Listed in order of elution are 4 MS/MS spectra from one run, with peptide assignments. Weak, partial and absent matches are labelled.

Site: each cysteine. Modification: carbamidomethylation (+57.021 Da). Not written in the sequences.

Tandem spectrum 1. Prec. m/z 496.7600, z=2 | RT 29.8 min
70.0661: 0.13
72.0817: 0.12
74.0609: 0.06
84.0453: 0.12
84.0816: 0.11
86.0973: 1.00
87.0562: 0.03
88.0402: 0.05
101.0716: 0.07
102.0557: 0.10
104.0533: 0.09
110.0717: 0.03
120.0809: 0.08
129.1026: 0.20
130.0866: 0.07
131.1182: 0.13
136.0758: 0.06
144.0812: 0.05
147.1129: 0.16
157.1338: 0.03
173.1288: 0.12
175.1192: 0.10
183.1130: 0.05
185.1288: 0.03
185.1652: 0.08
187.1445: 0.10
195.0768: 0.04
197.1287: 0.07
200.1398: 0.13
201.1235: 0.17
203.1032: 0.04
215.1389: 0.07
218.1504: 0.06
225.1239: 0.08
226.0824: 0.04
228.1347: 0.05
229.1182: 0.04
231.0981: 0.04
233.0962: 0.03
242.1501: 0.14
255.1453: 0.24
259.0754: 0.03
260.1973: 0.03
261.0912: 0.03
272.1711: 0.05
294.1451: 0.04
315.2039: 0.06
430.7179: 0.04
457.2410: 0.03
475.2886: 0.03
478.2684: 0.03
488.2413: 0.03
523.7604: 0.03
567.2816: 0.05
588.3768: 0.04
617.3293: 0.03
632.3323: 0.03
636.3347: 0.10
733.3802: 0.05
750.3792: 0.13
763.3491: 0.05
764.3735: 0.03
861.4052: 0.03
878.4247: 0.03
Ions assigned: 70.0661 (immonium P), 84.0453 (immonium Q-NH3), 84.0816 (immonium K-NH3), 86.0973 (immonium L/I), 87.0562 (immonium N), 101.0716 (immonium Q), 129.1026 (y1-H2O), 130.0866 (y1-NH3), 136.0758 (immonium Y), 147.1129 (y1), 200.1398 (y2-H2O), 201.1235 (y2-NH3), 218.1504 (y2), 225.1239 (b2-NH3), 242.1501 (b2), 430.7179 (y8-H2O(2+)), 636.3347 (y6), 750.3792 (y7), 861.4052 (y8-NH3)
Possible peptides:
1. IQNPSAYAK at M+1 (highly likely)
Protein match: La-related protein 4B (LARP4B, Q92615)
Order not shown by the fragments: I1-Q2, P4-Y7

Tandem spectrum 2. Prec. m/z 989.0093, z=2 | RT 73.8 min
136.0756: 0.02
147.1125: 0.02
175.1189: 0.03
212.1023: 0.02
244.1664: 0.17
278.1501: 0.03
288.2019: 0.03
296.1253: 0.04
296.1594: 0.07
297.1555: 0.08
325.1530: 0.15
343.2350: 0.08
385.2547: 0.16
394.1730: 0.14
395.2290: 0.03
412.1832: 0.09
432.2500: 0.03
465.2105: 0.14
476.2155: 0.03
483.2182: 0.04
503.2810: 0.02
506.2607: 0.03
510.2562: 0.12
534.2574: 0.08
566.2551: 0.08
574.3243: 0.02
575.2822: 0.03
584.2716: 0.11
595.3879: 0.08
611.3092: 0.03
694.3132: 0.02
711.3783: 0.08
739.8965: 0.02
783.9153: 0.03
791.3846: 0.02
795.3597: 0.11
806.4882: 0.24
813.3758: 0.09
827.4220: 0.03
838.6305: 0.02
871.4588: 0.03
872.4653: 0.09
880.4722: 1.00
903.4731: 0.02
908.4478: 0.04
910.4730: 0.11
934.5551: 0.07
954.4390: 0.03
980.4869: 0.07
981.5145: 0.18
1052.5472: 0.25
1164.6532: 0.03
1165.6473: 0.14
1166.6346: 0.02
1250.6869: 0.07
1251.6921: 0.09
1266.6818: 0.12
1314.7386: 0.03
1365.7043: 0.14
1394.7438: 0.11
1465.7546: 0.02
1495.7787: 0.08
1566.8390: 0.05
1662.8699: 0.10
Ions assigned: 175.1189 (y1), 278.1501 (int. PPT-H2O), 288.2019 (y2), 296.1253 (b3-H2O), 296.1594 (int. PPT), 385.2547 (y3), 395.2290 (int. PPTV), 510.2562 (int. PPTVD), 595.3879 (y5), 611.3092 (b6), 795.3597 (b8-H2O), 806.4882 (y7), 813.3758 (b8), 871.4588 (y16-H2O(2+)), 880.4722 (y16(2+)), 934.5551 (y8), 1250.6869 (y11), 1251.6921 (y11 M+1), 1365.7043 (y12), 1662.8699 (y15)
Possible peptides:
1. ESPPTVDSTQQPNPLPLR at M+1 (highly likely)
Protein match: Pericentriolar material 1 protein (PCM1, Q15154)
Order not shown by the fragments: E1-S2, P4-V6, T9-Q10, P12-N13, P14-L15

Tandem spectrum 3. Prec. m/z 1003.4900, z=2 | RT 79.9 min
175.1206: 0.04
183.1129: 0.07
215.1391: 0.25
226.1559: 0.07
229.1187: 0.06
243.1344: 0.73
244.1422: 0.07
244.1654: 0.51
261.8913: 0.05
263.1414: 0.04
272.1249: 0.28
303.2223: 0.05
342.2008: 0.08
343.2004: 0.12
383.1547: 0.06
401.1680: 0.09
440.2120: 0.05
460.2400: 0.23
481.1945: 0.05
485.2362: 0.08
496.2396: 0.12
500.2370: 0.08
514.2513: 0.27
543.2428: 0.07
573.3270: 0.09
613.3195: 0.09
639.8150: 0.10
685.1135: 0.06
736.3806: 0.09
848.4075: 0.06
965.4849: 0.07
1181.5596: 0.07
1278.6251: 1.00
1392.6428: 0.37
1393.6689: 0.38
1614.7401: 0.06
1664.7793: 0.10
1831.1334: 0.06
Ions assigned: 215.1391 (a2), 226.1559 (y2-H2O), 229.1187 (int. EV), 243.1344 (b2), 244.1654 (y2), 272.1249 (int. VGD), 342.2008 (b3), 401.1680 (int. EVGD), 460.2400 (y4), 496.2396 (b5-H2O), 514.2513 (b5), 543.2428 (int. PSETQ), 573.3270 (y5), 613.3195 (b6), 639.8150 (y11(2+)), 736.3806 (y6), 965.4849 (y8), 1181.5596 (y10), 1278.6251 (y11), 1392.6428 (y12), 1614.7401 (b15-H2O)
Possible peptides:
1. IEVGDVNPSETQYISEPK at M+1 (about even)
2. IEVGDVN[Deamidated]PSETQYISEPK (less likely)
Protein match: Ubiquitin carboxyl-terminal hydrolase 48 (USP48, Q86UV5)

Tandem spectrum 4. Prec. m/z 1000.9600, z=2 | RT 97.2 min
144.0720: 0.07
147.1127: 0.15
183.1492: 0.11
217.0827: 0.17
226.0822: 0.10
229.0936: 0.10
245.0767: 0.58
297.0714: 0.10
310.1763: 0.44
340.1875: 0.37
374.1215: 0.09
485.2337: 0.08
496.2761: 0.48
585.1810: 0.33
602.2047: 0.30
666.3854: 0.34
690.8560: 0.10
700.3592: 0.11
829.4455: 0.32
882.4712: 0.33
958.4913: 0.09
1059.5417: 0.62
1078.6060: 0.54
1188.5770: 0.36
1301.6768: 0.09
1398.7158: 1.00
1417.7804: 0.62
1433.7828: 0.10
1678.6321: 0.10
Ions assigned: 147.1127 (y1), 217.0827 (a2), 229.0936 (int. NN), 245.0767 (b2), 310.1763 (y2), 340.1875 (int. PLE), 374.1215 (b3), 496.2761 (y4), 585.1810 (b5-NH3), 602.2047 (b5), 666.3854 (y6), 690.8560 (y12-H2O(2+)), 829.4455 (y7), 958.4913 (y8), 1059.5417 (y9), 1188.5770 (y10), 1398.7158 (y12)
Possible peptides:
1. DEENNPLETEYGLSVYK at M+1 (highly likely)
Protein match: DNA replication licensing factor MCM3 (MCM3, P25205)
Order not shown by the fragments: D1-E2, P6-L7, G12-L13, S14-V15

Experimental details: Organism of origin: Homo sapiens. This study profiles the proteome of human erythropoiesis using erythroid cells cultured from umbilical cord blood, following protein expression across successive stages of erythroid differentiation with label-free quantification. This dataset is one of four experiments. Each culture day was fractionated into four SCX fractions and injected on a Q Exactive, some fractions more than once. The peptides result from digestion with trypsin. Which fragmentation method? HCD.